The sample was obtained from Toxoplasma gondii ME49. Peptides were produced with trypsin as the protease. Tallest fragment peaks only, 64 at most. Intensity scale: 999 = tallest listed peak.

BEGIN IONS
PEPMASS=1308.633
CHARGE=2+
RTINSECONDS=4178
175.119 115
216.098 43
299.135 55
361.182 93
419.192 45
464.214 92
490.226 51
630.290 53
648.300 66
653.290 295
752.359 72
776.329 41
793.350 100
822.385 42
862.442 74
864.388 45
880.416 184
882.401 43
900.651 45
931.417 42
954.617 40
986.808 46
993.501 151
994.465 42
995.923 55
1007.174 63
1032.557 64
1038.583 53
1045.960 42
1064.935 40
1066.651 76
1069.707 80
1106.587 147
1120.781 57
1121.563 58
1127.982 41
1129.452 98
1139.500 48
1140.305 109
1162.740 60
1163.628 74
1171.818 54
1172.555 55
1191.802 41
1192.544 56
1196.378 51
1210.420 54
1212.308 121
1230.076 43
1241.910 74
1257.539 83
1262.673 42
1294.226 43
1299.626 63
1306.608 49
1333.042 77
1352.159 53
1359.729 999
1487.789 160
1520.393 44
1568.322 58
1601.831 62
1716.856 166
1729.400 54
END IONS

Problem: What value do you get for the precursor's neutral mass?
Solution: Take the m/z, subtract 1.00728, multiply what remains by 2, and you get 2615.251 Da.

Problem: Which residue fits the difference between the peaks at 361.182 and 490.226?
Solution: The distance between the peaks is 129.044, which fits the residue mass of glutamate (E), 129.043.

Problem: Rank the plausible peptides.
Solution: SQTFTTYADNQPGVLIQVYEGER (confidence 99%)

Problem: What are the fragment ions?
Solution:
1359.729  y12
653.290  y5
880.416  y7
1716.856  y15
1487.789  y13
993.501  y8
1106.587  y9
175.119  y1
361.182  y3
464.214  b4
1257.539  b11
752.359  y6
648.300  b6-H2O
1299.626  precursor-H2O 2+
1601.831  y14
299.135  b3-H2O
490.226  y4
216.098  b2
882.401  b8-H2O
1262.673  y11

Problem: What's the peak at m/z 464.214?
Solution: It is b4 at m/z 464.214: the first 4 residues (SQTF), charge 1+.

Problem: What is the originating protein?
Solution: Heat shock protein HSP70 (HSP70, A0A125YXI9), residues 427 to 449.